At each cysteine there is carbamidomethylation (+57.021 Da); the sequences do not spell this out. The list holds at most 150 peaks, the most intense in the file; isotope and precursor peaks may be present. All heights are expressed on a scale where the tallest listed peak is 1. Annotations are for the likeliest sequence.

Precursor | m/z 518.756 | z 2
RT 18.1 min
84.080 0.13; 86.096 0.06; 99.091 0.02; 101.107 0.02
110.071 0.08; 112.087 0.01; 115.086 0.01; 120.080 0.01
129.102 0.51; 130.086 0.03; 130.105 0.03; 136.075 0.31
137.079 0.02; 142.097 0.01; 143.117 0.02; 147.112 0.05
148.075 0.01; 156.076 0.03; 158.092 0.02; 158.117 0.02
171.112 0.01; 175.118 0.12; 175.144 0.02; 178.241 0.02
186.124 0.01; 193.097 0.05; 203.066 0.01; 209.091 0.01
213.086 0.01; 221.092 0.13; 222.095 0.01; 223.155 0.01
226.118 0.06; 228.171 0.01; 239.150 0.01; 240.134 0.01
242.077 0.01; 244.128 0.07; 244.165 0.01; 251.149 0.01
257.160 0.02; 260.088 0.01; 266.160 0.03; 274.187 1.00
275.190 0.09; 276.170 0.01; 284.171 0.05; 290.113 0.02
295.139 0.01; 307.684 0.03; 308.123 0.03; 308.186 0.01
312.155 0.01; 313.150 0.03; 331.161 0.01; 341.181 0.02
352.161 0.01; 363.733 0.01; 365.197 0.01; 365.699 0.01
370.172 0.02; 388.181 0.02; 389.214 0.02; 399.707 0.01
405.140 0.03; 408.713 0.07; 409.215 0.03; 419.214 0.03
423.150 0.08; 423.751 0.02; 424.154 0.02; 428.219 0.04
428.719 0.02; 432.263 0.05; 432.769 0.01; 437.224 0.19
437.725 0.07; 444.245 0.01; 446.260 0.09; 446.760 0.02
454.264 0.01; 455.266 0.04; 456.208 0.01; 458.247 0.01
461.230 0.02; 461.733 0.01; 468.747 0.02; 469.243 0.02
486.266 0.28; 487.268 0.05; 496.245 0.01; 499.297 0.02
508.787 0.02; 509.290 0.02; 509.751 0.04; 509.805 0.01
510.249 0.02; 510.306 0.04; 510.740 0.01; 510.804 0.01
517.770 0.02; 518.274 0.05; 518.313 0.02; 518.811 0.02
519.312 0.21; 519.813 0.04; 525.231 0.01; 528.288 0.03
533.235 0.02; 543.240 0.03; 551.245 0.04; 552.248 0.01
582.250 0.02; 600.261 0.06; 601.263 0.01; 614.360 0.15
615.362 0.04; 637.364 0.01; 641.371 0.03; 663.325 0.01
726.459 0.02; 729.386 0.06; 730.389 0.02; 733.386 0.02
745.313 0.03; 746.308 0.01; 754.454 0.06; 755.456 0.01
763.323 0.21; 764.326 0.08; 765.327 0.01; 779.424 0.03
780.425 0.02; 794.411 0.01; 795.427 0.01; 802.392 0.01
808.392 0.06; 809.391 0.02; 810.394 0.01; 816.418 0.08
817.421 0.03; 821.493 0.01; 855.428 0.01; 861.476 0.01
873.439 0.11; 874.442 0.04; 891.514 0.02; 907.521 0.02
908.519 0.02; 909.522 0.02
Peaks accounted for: 175.118 is y1; 274.187 is y2; 389.214 is y3; 486.266 is y4; 614.360 is y5; 307.684 is y5 2+; 729.386 is y6; 365.197 is y6 2+; 816.418 is y7; 408.713 is y7 2+; 873.439 is y8; 437.224 is y8 2+; 221.092 is b2; 308.123 is b3; 423.150 is b4; 551.245 is b5; 763.323 is b7; 158.092 is y1-NH3; 257.160 is y2-NH3; 399.707 is y7-H2O 2+; 855.428 is y8-H2O; 428.219 is y8-H2O 2+; 290.113 is b3-H2O; 405.140 is b4-H2O; 533.235 is b5-H2O; 745.313 is b7-H2O; 193.097 is a2; 509.751 is prec-H2O 2+; 203.066 is internal SD; 213.086 is internal PD; 242.077 is internal GSD-H2O; 244.128 is internal DK; 260.088 is internal GSD; 312.155 is internal PDV; 313.150 is internal SDK-H2O; 331.161 is internal SDK; 341.181 is internal DKP; 388.181 is internal GSDK; 456.208 is internal DKPD; 84.080 is Imm-K-NH3; 101.107 is Imm-K; 112.087 is Imm-R-NH3; 136.075 is Imm-Y; 137.079 is Imm-Y isotope; 222.095 is b2 isotope; 275.190 is y2 isotope; 308.186 is y5 2+ isotope; 365.699 is y6 2+ isotope; 409.215 is y7 2+ isotope; 424.154 is b4 isotope; 428.719 is y8-H2O 2+ isotope; 437.725 is y8 2+ isotope; 487.268 is y4 isotope; 510.249 is prec-H2O 2+ isotope; 552.248 is b5 isotope; 615.362 is y5 isotope; 730.389 is y6 isotope; 764.326 is b7 isotope; 765.327 is b7 2nd isotope; 817.421 is y7 isotope; 874.442 is y8 isotope
Interpretation: YGSDKPDVR
Conf.: 99%
Backbone bonds with an ion: 8 of 8
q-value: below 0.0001
Taxon: Prevotella intermedia
Order not shown by the fragments: none
Likely co-fragmented peptide: KRQDIIHK, 2+, precursor 519.31. Ions: 147.112 is y1; 284.171 is y2; 528.288 is b4; 641.371 is b5; 754.454 is b6; 891.514 is b7; 909.522 is y7

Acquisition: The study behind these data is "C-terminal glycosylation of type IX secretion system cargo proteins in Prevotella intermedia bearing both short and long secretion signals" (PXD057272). The biological material was derived from Prevotella intermedia ATCC 25611 = DSM 20706. Sample conditions: strain: ATCC 25611; medium: brain-heart infusion and tryptic soy broth with hemin, vitamin K and cysteine; time: 24 h growth. For digestion, trypsin was used. The mass spectrometer was Orbitrap Fusion Lumos.